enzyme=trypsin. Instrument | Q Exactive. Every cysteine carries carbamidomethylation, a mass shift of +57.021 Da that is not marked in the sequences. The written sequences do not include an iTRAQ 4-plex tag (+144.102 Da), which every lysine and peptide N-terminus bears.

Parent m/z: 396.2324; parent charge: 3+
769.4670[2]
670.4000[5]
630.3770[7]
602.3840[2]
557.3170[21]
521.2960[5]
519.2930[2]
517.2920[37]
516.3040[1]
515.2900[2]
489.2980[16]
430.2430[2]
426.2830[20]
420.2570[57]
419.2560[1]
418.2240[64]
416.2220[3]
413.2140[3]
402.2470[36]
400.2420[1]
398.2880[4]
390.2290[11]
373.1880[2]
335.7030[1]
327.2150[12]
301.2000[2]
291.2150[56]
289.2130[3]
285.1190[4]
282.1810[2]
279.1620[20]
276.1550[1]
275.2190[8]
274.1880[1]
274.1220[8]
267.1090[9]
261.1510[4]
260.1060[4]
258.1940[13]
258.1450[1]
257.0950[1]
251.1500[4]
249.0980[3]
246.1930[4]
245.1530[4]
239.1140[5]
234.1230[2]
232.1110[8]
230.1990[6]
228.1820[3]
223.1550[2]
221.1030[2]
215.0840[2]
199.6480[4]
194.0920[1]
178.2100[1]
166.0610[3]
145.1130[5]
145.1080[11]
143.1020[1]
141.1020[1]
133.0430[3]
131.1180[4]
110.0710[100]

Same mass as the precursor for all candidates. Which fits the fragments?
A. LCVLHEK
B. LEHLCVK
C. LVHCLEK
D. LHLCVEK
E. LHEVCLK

Final answer: A, LCVLHEK.

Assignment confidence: 0.99
Marked peaks:
immonium H 110.0710
immonium C(cam) 133.0430
cleaved tag 145.1080
int. LH-CO 223.1550
a1 230.1990
int. CV-CO 232.1110
int. HE-CO 239.1140
int. HE-H2O 249.0980
int. LH 251.1500
b1 258.1940
int. CV 260.1060
int. HE 267.1090
y1-NH3 274.1880
y3(2+) 279.1620
y1 291.2150
y4(2+) 335.7030
int. CVL 373.1880
precursor-H2O(3+) 390.2290
y2-H2O 402.2470
b2 418.2240
y2 420.2570
a3 489.2980
b3 517.2920
y3 557.3170
a4 602.3840
b4 630.3770
y4 670.4000
y5 769.4670